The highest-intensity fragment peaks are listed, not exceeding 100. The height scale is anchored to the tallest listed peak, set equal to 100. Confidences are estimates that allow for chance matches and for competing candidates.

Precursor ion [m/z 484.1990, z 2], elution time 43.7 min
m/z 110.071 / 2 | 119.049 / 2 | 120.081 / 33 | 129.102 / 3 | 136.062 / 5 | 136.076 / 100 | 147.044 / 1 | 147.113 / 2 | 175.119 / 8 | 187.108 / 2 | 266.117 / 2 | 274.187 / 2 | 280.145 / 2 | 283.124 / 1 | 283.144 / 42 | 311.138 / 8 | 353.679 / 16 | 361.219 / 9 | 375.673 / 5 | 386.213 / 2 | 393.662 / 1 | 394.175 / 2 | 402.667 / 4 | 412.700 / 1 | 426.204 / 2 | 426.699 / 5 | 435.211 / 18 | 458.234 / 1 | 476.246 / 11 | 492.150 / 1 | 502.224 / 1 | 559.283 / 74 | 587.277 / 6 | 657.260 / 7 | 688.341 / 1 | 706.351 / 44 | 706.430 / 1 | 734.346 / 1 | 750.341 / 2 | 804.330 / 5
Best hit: YFT(+79.97)DSVR [very high]
Modified residues: phosphorylation on T3
Theoretical neutral mass: 966.3848 Da
Precursor mass error: -1.4 ppm
Matched intensity: 89%
Cleavages seen: 6 of 6
Species: Pseudomonas aeruginosa
Fragment matches: 175.119 y1 | 274.187 y2 | 361.219 y3 | 476.246 y4 | 657.260 y5 | 804.330 y6 | 402.667 y6^2+ | 311.138 b2 | 492.150 b3 | 458.234 y4-18 | 559.283 y5-98 | 280.145 y5-98^2+ | 706.351 y6-98 | 353.679 y6-98^2+ | 393.662 y6-18^2+ | 394.175 b3-98 | 283.144 a2 | 435.211 precursor-98^2+ | 187.108 int SV | 120.081 imm F | 136.076 imm Y

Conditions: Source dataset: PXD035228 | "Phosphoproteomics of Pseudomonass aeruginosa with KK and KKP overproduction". The sample was sourced from Pseudomonas aeruginosa PAO1. LB cultures with L-arabinose induction; urea lysis, trypsin digestion, reduction/alkylation, phosphopeptide enrichment; nano-LC (EASY-nLC 1000, 15 cm C18) with data-dependent MS/MS on Q Exactive Plus/HF; MaxQuant search. Experimental condition: strain: PAO1; genotype: overexpression of pfkA-pfkB-pfpC (KKP) from pHERD20T; treatment: L-arabinose induction; medium: LB with ampicillin. Proteins were subjected to digestion with trypsin. Instrument used: Q Exactive HF. Fragmentation used: HCD.